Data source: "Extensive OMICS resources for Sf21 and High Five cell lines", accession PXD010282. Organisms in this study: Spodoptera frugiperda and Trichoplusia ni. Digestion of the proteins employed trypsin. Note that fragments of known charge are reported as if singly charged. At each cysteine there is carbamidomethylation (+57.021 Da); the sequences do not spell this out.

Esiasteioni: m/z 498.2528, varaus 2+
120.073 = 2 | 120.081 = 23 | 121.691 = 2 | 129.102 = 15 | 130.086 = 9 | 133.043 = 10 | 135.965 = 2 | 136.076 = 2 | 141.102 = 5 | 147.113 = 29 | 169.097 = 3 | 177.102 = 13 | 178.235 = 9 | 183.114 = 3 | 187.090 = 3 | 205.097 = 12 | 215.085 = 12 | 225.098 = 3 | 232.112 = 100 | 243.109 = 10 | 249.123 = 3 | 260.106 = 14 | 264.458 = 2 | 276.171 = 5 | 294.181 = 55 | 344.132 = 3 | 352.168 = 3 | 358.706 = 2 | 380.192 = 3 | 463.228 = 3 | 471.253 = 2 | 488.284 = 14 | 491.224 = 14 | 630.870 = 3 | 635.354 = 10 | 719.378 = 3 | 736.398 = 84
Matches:
1. CVTFNQVK (95%)
Modified residues: only the fixed ones; Mass error: +0.4 ppm; Matched intensity: 70%; Cleavages seen: 4 of 7; Protein match: Tryptophan--tRNA ligase, cytoplasmic (LOC113498613, A0A7E5W1V2); Residues: 193-200; Organism: Trichoplusia ni; Observed mass: 994.491 Da; Order taken from the database: C1-V2, N5-V7
Fragment matches: {"120.081": "imm(F)", "129.102": "y1-H2O", "130.086": "y1-NH3", "133.043": "a1", "147.113": "y1", "232.112": "a2", "243.109": "internal-NQ", "249.123": "internal-TF", "260.106": "b2", "471.253": "y4-NH3", "488.284": "y4", "491.224": "internal-TFNQ", "635.354": "y5", "719.378": "y6-NH3", "736.398": "y6"}